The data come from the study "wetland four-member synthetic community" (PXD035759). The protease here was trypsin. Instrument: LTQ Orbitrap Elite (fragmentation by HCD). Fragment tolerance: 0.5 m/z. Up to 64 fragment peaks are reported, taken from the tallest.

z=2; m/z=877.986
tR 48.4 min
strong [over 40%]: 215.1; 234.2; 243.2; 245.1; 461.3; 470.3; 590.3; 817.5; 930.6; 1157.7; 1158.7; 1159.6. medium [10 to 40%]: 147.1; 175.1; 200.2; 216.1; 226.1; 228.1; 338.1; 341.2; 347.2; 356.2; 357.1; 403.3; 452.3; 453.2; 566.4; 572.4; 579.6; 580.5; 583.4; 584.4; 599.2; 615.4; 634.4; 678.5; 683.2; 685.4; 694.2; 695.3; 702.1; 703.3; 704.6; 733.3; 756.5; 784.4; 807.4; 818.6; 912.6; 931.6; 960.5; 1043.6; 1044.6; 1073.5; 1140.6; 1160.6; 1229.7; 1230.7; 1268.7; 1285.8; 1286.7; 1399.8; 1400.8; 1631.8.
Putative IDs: {"EIINQNLLNIENISK": "high"}
Mods: none
Calculated mass: 1753.9574 Da
Species: Ruminiclostridium cellulolyticum
Precursor neutral mass: 1753.957 Da
Order taken from the database: E1-I2
Peak labels: 147.1 y1 +K, 234.2 y2 +S, 347.2 y3 +I, 461.3 y4 +N, 590.3 y5 +E, 703.3 y6 +I, 817.5 y7 +N, 930.6 y8 +L, 1043.6 y9 +L, 1157.7 y10 +N, 579.6 y10++, 1285.8 y11 +Q, 1399.8 y12 +N, 243.2 b2 +EI, 356.2 b3 +I, 470.3 b4 +N, 685.4 y6-H2O, 912.6 y8-H2O, 1140.6 y10-NH3, 1268.7 y11-NH3, 634.4 y11-H2O++, 226.1 b2-NH3, 338.1 b3-H2O, 452.3 b4-H2O, 453.2 b4-NH3, 580.5 b5-H2O, 695.3 b6-NH3, 807.4 b7-H2O, 215.1 a2, 818.6 y7 iso1, 931.6 y8 iso1, 1044.6 y9 iso1, 1286.7 y11 iso1, 1400.8 y12 iso1